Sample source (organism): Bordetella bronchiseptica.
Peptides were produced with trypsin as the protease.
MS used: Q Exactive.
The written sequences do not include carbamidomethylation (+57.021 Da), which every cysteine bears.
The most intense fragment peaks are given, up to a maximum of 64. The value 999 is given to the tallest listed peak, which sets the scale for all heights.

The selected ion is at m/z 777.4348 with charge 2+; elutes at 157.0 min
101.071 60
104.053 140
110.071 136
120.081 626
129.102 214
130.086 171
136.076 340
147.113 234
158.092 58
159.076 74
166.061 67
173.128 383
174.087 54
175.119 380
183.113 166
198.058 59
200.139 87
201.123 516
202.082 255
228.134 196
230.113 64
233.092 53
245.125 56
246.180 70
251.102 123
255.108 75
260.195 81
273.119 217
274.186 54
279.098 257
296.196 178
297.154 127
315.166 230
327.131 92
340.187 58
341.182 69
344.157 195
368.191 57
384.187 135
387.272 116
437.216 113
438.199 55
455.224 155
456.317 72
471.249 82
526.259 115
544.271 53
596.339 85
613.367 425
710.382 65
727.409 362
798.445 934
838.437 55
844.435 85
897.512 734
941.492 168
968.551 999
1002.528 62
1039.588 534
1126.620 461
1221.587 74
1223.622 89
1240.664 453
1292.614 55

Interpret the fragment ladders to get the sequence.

The precursor, m/z 777.4348 with charge state 2+, has neutral mass 1552.855 Da.

y ions in order from the C-terminus, measured from water plus a proton (19.018):
y1 175.119: +156.101 = R
y2 274.186: +99.067 = V
y3 387.272: +113.086 = L/I
y5 613.367: +226.095 = tentatively E + P, order unknown
y6 727.409: +114.042 = N
y7 798.445: +71.036 = A
y8 897.512: +99.067 = V
y9 968.551: +71.039 = A
y10 1039.588: +71.037 = A
y11 1126.620: +87.032 = S
y12 1240.664: +114.044 = N
Gap between the last y ion and the whole peptide (MH+): 313.20 = unidentified residues

Result: (313.20 Da)NSAAVAN(226.095 Da)LVR, incomplete where a mass is shown. Read L as L or I.

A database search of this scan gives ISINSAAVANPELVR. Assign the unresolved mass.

313.20 Da is ISI, whose residues add up to 313.200.
226.095 Da is PE, whose residues add up to 226.095.
Calculated mass 1552.857 Da; observed 1552.855 Da.

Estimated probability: 99%
Ion assignments:
| m/z | ion |
|---|---|
| 175.119 | y1 |
| 274.186 | y2 |
| 387.272 | y3 |
| 613.367 | y5 |
| 727.409 | y6 |
| 798.445 | y7 |
| 897.512 | y8 |
| 968.551 | y9 |
| 1039.588 | y10 |
| 1126.620 | y11 |
| 1240.664 | y12 |
| 201.123 | b2 |
| 158.092 | y1-17 |
| 596.339 | y5-17 |
| 710.382 | y6-17 |
| 183.113 | b2-18 |
| 296.196 | b3-18 |
| 173.128 | a2 |
| 159.076 | internal SA |
| 174.087 | internal NS-28 |
| 200.139 | internal IN-28 |
| 202.082 | internal NS |
| 228.134 | internal IN |
| 230.113 | internal SAA |
| 255.108 | internal NSA-18 |
| 273.119 | internal NSA |
| 297.154 | internal SIN-18 |
| 315.166 | internal SIN |
| 340.187 | internal PEL |
| 344.157 | internal NSAA |